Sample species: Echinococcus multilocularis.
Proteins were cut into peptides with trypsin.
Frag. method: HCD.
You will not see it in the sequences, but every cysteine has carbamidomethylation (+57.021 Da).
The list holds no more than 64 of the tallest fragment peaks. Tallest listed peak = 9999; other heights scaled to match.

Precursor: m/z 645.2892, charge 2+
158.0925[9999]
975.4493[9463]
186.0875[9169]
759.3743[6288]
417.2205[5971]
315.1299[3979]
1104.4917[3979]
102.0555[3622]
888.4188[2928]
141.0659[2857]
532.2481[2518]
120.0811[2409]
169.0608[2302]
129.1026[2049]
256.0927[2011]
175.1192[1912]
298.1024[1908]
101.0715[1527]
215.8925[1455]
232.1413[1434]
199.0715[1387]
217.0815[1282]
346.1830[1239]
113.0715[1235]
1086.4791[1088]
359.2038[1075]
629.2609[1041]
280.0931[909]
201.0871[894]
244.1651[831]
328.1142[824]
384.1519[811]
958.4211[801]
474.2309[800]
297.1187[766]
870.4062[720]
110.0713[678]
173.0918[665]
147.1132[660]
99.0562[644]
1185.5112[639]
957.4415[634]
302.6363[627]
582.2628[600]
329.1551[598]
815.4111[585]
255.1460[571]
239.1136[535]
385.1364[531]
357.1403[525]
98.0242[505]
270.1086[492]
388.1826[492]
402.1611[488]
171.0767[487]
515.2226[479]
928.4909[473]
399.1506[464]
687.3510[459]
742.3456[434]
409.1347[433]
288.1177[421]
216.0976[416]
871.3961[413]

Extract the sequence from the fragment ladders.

Precursor m/z = 645.2892, charge = 2+, neutral mass = 1288.564 Da.

y series, C-terminal residue first, counted from water plus a proton (19.018):
y1 175.1192: +156.1014 = R
y2 232.1413: +57.0221 = G
y3 346.1830: +114.0417 = N
y4 417.2205: +71.0375 = A
y5 532.2481: +115.0276 = D
y7 759.3743: +227.1262 = maybe A + R, or L/I + N, or Q + V; order not shown
y8 888.4188: +129.0445 = E
y9 975.4493: +87.0305 = S
y10 1104.4917: +129.0424 = E
What is left from the last y ion to MH+: 185.08 = maybe A + N, or G + Q; order not shown

Here is the b series, read from the N-terminus and starting from a proton (1.007):
b2 186.0875: +185.0802 = maybe A + N, or G + Q; order not shown
b3 315.1299: +129.0424 = E
b4 402.1611: +87.0312 = S

These singly charged ions give only part of the sequence: [185.0802 Da]ESE[227.1262 Da]DANGR.

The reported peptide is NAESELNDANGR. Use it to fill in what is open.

- NA: calculated 185.080, observed 185.0802
- LN: calculated 227.127, observed 227.1262
Whole peptide: calculated 1288.564 Da, measured 1288.564.

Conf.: 99%
Peaks accounted for: y1 (175.1192); y2 (232.1413); y3 (346.1830); y4 (417.2205); y5 (532.2481); y7 (759.3743); y8 (888.4188); y9 (975.4493); y10 (1104.4917); b2 (186.0875); b3 (315.1299); b4 (402.1611); y3-NH3 (329.1551); y5-NH3 (515.2226); y6-NH3 (629.2609); y7-NH3 (742.3456); y8-H2O (870.4062); y8-NH3 (871.3961); y9-H2O (957.4415); y9-NH3 (958.4211); y10-H2O (1086.4791); b2-NH3 (169.0608); b3-H2O (297.1187); b3-NH3 (298.1024); b4-H2O (384.1519); b4-NH3 (385.1364); a2 (158.0925); internal AE-CO (173.0918); internal ES-H2O (199.0715); internal AE (201.0871); internal ES (217.0815); internal AES-H2O (270.1086); internal AES (288.1177); imm(E) (102.0555)